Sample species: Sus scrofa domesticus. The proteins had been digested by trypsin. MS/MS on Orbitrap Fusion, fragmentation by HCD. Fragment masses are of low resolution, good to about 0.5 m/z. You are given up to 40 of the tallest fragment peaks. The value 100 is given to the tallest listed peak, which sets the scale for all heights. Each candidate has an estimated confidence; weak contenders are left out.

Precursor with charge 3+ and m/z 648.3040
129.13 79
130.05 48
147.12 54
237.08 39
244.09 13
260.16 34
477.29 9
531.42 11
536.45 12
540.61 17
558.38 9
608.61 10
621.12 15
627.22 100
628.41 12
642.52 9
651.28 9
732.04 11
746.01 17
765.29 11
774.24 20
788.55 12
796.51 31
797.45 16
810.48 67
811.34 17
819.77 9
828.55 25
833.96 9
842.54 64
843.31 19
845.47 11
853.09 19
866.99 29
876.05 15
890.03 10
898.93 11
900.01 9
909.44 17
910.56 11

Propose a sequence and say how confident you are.
#1 TYDRDNSGM[+15.9949]IDRNELK (0.99)

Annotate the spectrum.
- y1, 147.12
- y2, 260.16
- y6, 774.24
- b5, 651.28
- b6, 765.29
- b8, 909.44
- b14^2, 842.54
- b15^2, 898.93
- y1-H2O, 129.13
- b15-H2O^2, 890.03
- a2, 237.08
- b8 M+1, 910.56

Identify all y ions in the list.
y1, y2 and y6.